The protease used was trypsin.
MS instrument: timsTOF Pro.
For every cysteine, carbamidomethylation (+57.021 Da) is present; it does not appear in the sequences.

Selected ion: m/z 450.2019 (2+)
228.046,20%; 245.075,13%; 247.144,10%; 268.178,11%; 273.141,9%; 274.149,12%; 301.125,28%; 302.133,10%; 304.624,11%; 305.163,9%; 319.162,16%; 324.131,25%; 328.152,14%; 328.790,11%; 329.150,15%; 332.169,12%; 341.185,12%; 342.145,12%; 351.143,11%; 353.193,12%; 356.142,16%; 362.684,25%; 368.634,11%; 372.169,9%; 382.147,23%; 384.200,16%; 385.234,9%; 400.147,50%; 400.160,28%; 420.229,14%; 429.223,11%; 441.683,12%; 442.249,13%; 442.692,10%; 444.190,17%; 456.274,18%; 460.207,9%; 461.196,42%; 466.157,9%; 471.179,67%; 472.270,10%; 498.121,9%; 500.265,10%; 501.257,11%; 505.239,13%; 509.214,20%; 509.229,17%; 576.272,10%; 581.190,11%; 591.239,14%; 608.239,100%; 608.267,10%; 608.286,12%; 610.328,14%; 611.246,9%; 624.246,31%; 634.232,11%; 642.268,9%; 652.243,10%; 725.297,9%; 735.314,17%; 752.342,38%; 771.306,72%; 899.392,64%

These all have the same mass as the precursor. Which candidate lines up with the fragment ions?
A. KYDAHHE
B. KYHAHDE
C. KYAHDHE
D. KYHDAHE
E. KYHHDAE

B
Matched b and y ions by option: 4 for A, 9 for B, 6 for C, 6 for D and 6 for E.

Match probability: 99%
Interpreted peaks:
245.075  y2-H2O
304.624  y5++
319.162  b5++
324.131  int. AHD
400.147  y3
429.223  b3
441.683  precursor-NH3++
471.179  y4
500.265  b4
608.239  y5
735.314  b6-NH3
752.342  b6
771.306  y6
899.392  precursor